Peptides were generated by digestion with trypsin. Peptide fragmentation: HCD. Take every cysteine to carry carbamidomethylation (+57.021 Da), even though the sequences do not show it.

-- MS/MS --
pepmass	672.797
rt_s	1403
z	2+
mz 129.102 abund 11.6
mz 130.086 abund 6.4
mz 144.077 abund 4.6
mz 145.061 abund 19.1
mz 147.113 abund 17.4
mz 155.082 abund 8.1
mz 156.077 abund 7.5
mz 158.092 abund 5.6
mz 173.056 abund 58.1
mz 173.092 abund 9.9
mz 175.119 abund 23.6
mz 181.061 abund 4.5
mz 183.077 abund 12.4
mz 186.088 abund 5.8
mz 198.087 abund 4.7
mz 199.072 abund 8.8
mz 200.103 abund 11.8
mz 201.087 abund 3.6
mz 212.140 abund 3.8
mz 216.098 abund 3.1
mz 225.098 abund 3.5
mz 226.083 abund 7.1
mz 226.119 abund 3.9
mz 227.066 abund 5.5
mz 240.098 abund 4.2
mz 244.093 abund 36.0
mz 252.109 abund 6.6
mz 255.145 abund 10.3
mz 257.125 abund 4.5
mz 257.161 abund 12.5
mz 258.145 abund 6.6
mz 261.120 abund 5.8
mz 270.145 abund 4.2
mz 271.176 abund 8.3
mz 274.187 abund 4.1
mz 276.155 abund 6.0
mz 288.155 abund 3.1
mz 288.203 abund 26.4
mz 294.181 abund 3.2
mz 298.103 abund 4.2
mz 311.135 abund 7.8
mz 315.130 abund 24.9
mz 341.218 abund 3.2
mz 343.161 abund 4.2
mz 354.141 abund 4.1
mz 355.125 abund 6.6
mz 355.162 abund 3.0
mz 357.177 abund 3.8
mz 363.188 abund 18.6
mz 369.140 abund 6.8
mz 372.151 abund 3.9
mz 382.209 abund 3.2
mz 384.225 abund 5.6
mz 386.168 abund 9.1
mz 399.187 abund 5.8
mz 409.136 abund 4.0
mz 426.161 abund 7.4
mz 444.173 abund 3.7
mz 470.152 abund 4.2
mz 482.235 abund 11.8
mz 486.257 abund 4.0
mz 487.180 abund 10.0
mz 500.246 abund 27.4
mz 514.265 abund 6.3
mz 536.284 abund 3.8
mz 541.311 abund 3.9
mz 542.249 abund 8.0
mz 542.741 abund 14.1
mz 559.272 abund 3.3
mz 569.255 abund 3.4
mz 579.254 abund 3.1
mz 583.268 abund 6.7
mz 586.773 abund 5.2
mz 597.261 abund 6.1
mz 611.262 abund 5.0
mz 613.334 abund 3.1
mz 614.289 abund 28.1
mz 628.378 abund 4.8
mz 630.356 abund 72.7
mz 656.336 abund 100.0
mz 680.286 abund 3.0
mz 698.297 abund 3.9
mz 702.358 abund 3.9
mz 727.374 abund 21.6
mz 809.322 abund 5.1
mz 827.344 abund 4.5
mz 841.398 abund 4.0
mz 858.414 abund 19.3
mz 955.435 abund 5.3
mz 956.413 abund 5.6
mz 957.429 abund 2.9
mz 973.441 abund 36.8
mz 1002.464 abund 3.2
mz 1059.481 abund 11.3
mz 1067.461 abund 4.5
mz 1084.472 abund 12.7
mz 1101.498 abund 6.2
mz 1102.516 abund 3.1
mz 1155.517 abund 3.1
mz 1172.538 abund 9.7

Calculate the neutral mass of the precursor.
The m/z less the proton mass (1.00728), all multiplied by 2, is 1343.579 Da.

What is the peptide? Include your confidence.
{"[Carbamyl]-EAQDMLNHSEK": "very high"}

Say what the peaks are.
- y(1)-H2O, 129.102
- y(1)-NH3, 130.086
- a(1), 145.061
- y(1), 147.113
- b(1), 173.056
- int AQ, 200.103
- a(2), 216.098
- int HS, 225.098
- b(2)-H2O, 226.083
- b(2), 244.093
- int NH, 252.109
- y(2)-H2O, 258.145
- y(2), 276.155
- int AQD, 315.130
- b(3)-H2O, 354.141
- b(3)-NH3, 355.125
- y(3), 363.188
- b(3), 372.151
- b(4)-NH3, 470.152
- y(4)-H2O, 482.235
- b(4), 487.180
- y(4), 500.246
- y(9)-H2O 2+, 542.249
- y(9)-NH3 2+, 542.741
- y(10) 2+, 586.773
- y(5)-NH3, 597.261
- y(5), 614.289
- y(6), 727.374
- b(7)-H2O, 827.344
- y(7), 858.414
- y(8)-H2O, 955.435
- y(8)-NH3, 956.413
- y(8), 973.441
- y(9)-NH3, 1084.472
- y(9), 1101.498
- y(10)-NH3, 1155.517
- y(10), 1172.538